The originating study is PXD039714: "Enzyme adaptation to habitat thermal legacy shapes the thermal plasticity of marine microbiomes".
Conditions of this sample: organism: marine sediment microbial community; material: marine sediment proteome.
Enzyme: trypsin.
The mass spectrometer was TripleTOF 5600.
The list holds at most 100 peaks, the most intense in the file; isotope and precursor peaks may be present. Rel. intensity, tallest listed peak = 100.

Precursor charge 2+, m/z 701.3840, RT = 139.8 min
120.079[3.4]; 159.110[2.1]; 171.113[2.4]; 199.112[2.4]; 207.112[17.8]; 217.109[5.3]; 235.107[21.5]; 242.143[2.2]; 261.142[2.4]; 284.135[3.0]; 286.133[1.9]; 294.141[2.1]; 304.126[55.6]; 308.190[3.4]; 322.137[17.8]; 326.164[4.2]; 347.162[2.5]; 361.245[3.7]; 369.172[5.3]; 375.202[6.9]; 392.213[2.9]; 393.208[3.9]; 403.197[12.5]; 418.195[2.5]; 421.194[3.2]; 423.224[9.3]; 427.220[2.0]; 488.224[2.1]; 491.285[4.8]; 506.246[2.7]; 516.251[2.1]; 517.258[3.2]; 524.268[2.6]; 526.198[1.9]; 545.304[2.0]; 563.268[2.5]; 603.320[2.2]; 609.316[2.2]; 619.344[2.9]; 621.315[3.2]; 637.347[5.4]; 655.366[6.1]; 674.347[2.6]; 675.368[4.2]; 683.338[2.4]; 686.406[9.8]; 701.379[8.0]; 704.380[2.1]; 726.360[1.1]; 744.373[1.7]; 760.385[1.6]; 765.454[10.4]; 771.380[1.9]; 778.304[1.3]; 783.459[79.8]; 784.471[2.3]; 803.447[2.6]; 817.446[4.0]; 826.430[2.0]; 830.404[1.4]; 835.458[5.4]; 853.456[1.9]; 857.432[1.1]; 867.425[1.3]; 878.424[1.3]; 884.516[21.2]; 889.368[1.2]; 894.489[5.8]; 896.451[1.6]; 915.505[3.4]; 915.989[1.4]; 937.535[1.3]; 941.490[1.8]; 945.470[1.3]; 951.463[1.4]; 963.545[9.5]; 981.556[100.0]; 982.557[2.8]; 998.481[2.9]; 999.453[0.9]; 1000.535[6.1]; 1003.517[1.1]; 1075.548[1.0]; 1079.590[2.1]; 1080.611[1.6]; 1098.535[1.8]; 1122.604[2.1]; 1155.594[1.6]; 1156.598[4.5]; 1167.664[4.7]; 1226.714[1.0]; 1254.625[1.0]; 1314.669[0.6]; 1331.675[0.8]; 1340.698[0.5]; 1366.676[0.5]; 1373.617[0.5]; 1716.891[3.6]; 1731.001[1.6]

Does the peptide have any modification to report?
No modifications to list.

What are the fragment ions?
361.245: y3, 686.406: y6, 783.459: y7, 884.516: y8, 981.556: y9, 491.285: y9(2+), 1080.611: y10, 1167.664: y11, 235.107: b2, 322.137: b3, 765.454: y7-H2O, 963.545: y9-H2O, 304.126: b3-H2O, 403.197: b4-H2O, 207.112: a2, 294.141: a3, 701.379: precursor(2+), 423.224: internal-PPLD, 427.220: internal-PLDT, 524.268: internal-PPLDT, 120.079: immonium F, 982.557: y9 isotope

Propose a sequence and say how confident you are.
* SFSVPTPPLDTLK - confident

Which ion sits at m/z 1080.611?
The peak at m/z 1080.611 is assigned to y10, which represents the last 10 residues (VPTPPLDTLK), charge 1+.